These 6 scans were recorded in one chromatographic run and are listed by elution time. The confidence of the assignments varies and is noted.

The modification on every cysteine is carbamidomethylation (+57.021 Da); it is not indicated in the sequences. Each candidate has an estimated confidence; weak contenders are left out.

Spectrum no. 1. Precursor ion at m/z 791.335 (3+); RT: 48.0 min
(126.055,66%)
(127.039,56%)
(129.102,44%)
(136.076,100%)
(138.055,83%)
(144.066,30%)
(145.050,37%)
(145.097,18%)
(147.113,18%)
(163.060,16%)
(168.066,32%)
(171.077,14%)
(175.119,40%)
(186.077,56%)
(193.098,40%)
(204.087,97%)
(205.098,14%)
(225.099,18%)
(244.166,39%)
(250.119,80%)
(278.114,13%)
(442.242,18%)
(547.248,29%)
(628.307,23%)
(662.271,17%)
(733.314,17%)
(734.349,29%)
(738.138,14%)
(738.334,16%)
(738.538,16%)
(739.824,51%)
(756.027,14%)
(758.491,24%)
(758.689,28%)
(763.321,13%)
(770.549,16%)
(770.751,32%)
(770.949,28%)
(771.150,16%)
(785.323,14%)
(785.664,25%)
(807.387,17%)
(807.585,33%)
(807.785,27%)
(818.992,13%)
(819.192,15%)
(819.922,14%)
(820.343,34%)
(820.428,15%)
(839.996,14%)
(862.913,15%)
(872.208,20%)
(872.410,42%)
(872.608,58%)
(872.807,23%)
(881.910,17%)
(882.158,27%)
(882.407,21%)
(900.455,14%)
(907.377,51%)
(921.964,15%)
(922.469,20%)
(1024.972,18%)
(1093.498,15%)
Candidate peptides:
#1 NRFPSTSSTDENESGTDGEADR	fairly high, 90%
PTMs: none
Backbone bonds with an ion: 7 of 21
Residues the ladder does not order: N1-D10, E11-E13, G18-D21
Identified fragments: y1 (175.12); y5 (547.25); y6 (662.27); b13++ (733.31); y7 (763.32); prec-NH3+++ (785.66); y8 (820.34); y9 (907.38); b10 (1093.50)

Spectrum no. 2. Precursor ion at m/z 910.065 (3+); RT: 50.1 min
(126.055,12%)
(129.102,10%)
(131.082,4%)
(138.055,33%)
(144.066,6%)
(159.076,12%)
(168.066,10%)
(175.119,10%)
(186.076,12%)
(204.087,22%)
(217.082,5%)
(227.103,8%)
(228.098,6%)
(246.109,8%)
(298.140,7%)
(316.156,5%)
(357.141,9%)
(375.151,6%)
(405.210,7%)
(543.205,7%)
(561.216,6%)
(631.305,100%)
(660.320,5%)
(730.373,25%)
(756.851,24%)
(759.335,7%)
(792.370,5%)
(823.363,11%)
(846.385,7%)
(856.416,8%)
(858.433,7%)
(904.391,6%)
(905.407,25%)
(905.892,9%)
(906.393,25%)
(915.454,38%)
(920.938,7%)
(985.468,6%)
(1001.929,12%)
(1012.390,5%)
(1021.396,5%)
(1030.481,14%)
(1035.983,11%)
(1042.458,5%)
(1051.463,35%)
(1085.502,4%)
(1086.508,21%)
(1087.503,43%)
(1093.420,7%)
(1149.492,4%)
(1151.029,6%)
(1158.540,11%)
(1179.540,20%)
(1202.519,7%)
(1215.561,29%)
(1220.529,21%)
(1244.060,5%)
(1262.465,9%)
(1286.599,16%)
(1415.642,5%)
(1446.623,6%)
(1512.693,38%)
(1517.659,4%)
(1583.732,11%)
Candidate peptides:
#1 ENNNSASSDHTDSTALSDTSHGPVER	low, 40%
#2 ESAYGSSSHSTPVKGTCSDSHTDSSR isolated at M+1	very low, 20%
#3 SESVEIGNTNCEVNSEENESRSTR isolated at M+1	very low, 5%
Identified fragments (best match): y1 (175.12); prec-NH3+++ (904.39); y17++ (905.41); y21++ (1085.50)

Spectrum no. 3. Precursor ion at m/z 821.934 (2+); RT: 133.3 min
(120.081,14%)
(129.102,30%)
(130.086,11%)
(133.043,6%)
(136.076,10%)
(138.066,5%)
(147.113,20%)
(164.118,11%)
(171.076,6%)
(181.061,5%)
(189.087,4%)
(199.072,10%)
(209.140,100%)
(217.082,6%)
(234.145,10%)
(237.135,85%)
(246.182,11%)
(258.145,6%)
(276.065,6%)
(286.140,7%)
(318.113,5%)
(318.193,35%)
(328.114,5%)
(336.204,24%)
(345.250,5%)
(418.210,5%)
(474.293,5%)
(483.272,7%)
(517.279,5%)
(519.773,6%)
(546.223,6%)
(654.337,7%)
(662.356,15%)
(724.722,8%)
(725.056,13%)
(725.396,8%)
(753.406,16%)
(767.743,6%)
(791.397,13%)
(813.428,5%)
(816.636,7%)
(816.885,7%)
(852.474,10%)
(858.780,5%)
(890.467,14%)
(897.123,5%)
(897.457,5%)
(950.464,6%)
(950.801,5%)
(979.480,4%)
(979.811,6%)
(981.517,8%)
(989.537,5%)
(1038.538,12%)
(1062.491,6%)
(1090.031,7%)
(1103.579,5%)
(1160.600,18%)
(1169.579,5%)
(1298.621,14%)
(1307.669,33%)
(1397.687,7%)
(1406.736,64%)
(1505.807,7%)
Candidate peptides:
#1 HVVFGNVVEGMEVVK	high, 99%
PTMs: none
Backbone bonds with an ion: 14 of 14
Residues the ladder does not order: none
Identified fragments: immonium F (120.08); y1-H2O (129.10); y1-NH3 (130.09); y1 (147.11); a2 (209.14); b2 (237.14); y2 (246.18); VEG internal (286.14); EGM internal (318.11); b3-H2O (318.19); b3 (336.20); y3 (345.25); VFGN internal (418.21); y4 (474.29); b4 (483.27); b10++ (519.77); b6 (654.34); y6 (662.36); b7 (753.41); y7 (791.40); prec-NH3++ (813.43); b8 (852.47); y8 (890.47); b9 (981.52); y9 (989.54); b10 (1038.54); y10 (1103.58); y11 (1160.60); b11 (1169.58); b12 (1298.62); y12 (1307.67); b13 (1397.69); y13 (1406.74); y14 (1505.81)

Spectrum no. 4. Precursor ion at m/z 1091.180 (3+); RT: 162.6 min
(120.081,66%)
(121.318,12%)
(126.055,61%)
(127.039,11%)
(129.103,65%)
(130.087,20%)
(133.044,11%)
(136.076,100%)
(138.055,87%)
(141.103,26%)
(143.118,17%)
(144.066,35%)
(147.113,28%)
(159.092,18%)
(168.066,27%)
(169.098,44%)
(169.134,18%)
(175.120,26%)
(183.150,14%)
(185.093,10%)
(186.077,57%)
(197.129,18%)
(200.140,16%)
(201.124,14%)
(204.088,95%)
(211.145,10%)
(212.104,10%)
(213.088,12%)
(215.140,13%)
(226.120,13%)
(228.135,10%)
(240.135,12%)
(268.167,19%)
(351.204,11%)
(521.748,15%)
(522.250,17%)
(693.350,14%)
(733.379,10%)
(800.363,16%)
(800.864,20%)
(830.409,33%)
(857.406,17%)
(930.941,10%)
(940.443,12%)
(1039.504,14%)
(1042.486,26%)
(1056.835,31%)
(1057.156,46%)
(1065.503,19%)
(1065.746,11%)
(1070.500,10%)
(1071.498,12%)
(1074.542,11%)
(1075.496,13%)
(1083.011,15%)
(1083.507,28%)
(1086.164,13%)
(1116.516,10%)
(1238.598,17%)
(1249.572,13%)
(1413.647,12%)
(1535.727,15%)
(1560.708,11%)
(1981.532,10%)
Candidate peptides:
#1 RNGFFAHPDPSVCNIFYNCIEGEATEVK	fairly high, 90%
PTMs: only the fixed ones
Backbone bonds with an ion: 7 of 27
Residues the ladder does not order: R1-A6, P8-D9, P10-N14, I15-Y17, N18-E21, G22-V27
Identified fragments: immonium F (120.08); y1-H2O (129.10); y1-NH3 (130.09); immonium C(cam) (133.04); immonium Y (136.08); y1 (147.11); b9++ (521.75); b9++ M+1 (522.25); b6 (693.35); y7 (733.38); b14++ (800.36); b14++ M+1 (800.86); b7 (830.41); b9 (1042.49); y11 (1249.57)

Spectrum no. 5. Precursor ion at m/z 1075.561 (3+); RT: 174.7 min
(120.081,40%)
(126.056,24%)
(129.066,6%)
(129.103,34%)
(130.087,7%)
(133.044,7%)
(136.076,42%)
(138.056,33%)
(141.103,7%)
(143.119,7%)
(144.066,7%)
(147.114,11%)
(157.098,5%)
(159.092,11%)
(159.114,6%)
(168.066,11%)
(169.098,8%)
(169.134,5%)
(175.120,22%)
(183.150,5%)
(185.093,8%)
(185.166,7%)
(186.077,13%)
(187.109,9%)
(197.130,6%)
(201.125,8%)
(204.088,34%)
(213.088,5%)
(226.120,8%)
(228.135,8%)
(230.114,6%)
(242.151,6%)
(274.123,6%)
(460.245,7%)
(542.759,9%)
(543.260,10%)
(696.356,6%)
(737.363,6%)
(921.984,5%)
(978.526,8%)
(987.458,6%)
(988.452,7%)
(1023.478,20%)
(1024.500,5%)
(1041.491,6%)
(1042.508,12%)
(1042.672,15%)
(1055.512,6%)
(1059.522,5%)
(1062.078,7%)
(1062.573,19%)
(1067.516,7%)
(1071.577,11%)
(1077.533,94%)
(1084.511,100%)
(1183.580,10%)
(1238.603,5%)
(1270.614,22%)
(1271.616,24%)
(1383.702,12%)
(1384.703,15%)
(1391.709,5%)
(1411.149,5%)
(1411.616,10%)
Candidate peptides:
#1 LKDVAATALQTQINDCVISVPSYFTNAER	fairly high, 90%
PTMs: only the fixed ones
Backbone bonds with an ion: 7 of 28
Residues the ladder does not order: L1-V17, S22-Y23, F24-E28
Identified fragments: immonium F (120.08); immonium C(cam) (133.04); immonium Y (136.08); y1 (175.12); VAA internal (242.15); y9++ (542.76); y9++ M+1 (543.26); y6 (737.36); y8 (987.46); y9 (1084.51); y10 (1183.58); y11 (1270.61); y11 M+1 (1271.62); y12 (1383.70); y12 M+1 (1384.70)

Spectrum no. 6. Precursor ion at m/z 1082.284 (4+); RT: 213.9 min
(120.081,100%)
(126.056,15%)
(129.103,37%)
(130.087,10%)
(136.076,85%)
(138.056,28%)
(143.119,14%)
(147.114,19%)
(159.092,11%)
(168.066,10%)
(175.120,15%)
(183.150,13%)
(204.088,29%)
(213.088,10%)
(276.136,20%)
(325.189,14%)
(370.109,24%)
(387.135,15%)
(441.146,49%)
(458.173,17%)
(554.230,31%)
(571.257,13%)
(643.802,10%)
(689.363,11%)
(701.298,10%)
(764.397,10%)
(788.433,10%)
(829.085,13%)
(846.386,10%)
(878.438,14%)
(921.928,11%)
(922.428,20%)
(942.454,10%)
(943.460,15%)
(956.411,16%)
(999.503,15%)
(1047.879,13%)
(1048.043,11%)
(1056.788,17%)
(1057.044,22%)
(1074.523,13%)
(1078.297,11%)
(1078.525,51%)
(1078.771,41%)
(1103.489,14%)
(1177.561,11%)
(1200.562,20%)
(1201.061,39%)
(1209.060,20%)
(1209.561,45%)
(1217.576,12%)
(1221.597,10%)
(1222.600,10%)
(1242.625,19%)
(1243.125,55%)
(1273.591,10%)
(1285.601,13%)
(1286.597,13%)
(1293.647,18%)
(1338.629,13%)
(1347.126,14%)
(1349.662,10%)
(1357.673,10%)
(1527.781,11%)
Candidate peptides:
#1 ETMGHESALFLSYFQTPLNYLEGGNPSGFNHVVTNAGAQK	low, 60%
Identified fragments: immonium F (120.08); y1-H2O (129.10); y1-NH3 (130.09); immonium Y (136.08); y1 (147.11); b2-H2O (213.09); PLN internal (325.19); y7 (689.36); y8 (788.43); b16++ (921.93); b16++ M+1 (922.43); y19++ (942.45); b9 (956.41); b10 (1103.49); y24++ (1242.63); y24++ M+1 (1243.13); b12-H2O (1285.60); b22++ (1286.60)
Likely co-fragmented peptide: CPEALFQPSFLGMESCGIHETVYNSIMK [z=3] - b3 (387.14); b4 (458.17); b5 (571.26); b7 (846.39); y10 (1221.60)

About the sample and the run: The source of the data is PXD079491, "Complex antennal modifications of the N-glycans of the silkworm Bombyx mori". Sample from Bombyx mori. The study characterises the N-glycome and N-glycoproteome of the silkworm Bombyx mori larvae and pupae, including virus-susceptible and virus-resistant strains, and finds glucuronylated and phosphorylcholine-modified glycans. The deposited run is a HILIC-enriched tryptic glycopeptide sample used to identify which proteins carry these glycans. Sample details: extract: HILIC glycopeptide enrichment, trypsin in-solution digest. Digestion of the proteins employed trypsin. MS/MS on Q Exactive HF, fragmentation by HCD.